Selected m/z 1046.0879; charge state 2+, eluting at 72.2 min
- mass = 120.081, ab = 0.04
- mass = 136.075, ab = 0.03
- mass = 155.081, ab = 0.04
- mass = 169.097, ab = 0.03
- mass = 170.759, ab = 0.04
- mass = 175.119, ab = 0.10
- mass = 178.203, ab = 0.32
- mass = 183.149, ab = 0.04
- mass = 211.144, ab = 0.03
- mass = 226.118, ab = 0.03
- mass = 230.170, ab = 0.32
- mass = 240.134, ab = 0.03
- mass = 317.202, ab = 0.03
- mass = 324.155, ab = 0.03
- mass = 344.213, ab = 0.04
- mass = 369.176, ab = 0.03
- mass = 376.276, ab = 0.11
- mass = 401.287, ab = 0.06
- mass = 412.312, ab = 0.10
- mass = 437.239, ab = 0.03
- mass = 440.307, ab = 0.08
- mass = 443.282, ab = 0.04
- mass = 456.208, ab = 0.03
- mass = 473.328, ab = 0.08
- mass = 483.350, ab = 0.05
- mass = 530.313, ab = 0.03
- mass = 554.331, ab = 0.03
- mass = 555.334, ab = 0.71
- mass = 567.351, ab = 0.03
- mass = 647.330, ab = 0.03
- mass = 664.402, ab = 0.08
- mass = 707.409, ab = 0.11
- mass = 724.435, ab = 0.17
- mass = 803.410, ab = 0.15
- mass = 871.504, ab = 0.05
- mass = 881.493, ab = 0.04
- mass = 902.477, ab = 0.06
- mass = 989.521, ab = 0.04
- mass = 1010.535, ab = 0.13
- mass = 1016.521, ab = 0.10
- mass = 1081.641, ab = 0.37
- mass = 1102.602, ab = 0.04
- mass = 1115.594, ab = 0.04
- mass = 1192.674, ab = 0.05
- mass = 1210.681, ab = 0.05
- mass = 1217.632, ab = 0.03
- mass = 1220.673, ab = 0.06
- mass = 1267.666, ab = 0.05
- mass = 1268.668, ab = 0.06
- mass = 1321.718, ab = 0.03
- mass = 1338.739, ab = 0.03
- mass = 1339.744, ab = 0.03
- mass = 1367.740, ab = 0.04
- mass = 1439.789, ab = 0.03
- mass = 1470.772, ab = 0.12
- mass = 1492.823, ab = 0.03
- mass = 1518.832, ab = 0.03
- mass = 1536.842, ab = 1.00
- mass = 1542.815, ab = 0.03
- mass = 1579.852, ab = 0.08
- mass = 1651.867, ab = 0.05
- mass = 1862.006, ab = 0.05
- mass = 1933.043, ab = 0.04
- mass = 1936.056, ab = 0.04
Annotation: 1536.84 y13, 555.33 b3, 1081.64 y9, 230.17 intact tag, 724.44 y6, 1010.54 b7, 707.41 y6-NH3, 412.31 a2, 175.12 y1, 440.31 b2, 1220.67 b9, 401.29 y3, 1651.87 y14, 871.50 y7, 1210.68 y10, 1192.67 y10-H2O, 1367.74 b10, 881.49 b6, 120.08 immonium F, 183.15 PI-CO internal, 1339.74 a10, 456.21 PTQE internal, 211.14 PI internal, 1439.79 y12, 1518.83 y13-H2O, 437.24 PPEL internal, 1338.74 y11, 1321.72 y11-NH3, 324.16 PPE internal
Peptide: [+229.1629]-PLDPTQEPIFPPELLR, probability 99%
Calculated monoisotopic mass: 2090.1615 Da
Precursor mass error: -0.1 ppm
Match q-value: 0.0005
Order not shown by the fragments: P1-L2, P8-I9, P11-E13

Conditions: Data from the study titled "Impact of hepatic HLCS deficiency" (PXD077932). The sample originates from Mus musculus. Sample conditions: run type: fraction series; material: liver; genotype: Hlcs floxed; time: 24 h fasted; tmt mix: eGFP-injected control and iCre-injected Hlcs liver knockout; fraction: 4. Enzymatic digestion was performed using trypsin. MS2 spectra: HCD, acquired on Orbitrap Fusion Lumos.